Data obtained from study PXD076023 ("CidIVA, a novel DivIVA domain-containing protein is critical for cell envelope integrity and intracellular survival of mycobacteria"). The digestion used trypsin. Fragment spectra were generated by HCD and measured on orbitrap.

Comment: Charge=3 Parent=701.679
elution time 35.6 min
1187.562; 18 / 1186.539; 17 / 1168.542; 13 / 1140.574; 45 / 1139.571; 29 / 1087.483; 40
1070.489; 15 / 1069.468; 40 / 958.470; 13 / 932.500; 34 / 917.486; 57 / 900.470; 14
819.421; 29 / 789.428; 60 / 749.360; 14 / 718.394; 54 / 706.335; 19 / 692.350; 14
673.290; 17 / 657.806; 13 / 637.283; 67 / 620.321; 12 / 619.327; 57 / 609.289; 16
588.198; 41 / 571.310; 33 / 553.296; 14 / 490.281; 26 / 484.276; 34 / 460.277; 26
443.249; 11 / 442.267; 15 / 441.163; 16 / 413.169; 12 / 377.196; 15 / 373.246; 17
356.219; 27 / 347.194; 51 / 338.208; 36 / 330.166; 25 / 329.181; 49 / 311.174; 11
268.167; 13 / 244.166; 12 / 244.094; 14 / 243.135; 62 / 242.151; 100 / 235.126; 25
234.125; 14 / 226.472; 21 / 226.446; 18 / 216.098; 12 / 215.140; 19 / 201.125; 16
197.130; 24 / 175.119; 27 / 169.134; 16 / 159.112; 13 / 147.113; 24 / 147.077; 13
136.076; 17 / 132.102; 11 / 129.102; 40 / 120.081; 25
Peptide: TSTGFHPSGGASVQAVEIMAR
Estimated probability: 90%
Chemical formula: C89H143N27O30S; Theoretical neutral mass: 2102.0215 Da; Matched intensity: 28%; Bond coverage: 8 of 20; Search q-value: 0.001; Measured neutral mass: 2102.015 Da; Order not fixed by the main ion series: T1-S12, M19-A20
Annotation:
* 120.081 = immonium F
* 175.119 = y1+
* 216.098 = int GAS
* 377.196 = y3+
* 490.281 = y4+
* 619.327 = y5+
* 657.806 = b14++
* 718.394 = y6+
* 789.428 = y7+
* 900.470 = y8-NH3+
* 917.486 = y8+
* 1069.468 = b12-H2O+
* 1087.483 = b12+
* 1168.542 = b13-H2O+
* 1186.539 = b13+